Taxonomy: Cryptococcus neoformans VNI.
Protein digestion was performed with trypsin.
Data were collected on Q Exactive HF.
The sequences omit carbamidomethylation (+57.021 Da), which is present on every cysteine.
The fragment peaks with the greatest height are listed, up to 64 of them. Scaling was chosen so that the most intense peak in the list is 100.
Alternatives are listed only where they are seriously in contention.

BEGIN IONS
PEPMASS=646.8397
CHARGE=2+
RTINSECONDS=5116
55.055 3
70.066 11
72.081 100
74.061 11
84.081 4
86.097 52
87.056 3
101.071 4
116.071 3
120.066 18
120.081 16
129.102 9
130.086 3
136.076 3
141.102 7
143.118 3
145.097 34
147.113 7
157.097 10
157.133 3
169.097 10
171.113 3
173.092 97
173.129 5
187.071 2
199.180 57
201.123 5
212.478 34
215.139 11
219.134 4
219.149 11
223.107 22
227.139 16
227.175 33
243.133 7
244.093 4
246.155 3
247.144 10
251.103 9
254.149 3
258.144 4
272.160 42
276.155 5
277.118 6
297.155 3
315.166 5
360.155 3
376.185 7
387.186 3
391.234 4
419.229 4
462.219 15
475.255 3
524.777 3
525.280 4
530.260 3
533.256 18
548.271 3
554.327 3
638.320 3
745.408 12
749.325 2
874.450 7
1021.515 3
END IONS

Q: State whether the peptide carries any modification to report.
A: No, there is none to report.

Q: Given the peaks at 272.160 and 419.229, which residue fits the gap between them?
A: gap=147.069; residue=phenylalanine (F); residue mass=147.068

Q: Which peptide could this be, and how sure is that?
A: TAVFEVLAGEEK
Certainty: 99%

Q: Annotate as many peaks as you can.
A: 72.081 imm. V, 74.061 a1+, 84.081 imm. K-NH3, 86.097 imm. L/I, 120.081 imm. F, 129.102 y1-H2O+, 130.086 y1-NH3+, 143.118 internal-AV-CO, 145.097 a2+, 147.113 y1+, 171.113 internal-AV, 173.092 b2+, 187.071 internal-GE, 219.149 internal-VF-CO, 247.144 internal-VF, 254.149 b3-H2O+, 258.144 y2-H2O+, 272.160 b3+, 276.155 y2+, 277.118 internal-FE, 376.185 internal-VFE, 387.186 y3-H2O+, 391.234 a4+, 419.229 b4+, 462.219 y4+, 475.255 internal-VFEV, 530.260 b5-H2O+, 533.256 y5+, 548.271 b5+, 638.320 precursor-NH3++, 745.408 y7+, 874.450 y8+, 1021.515 y9+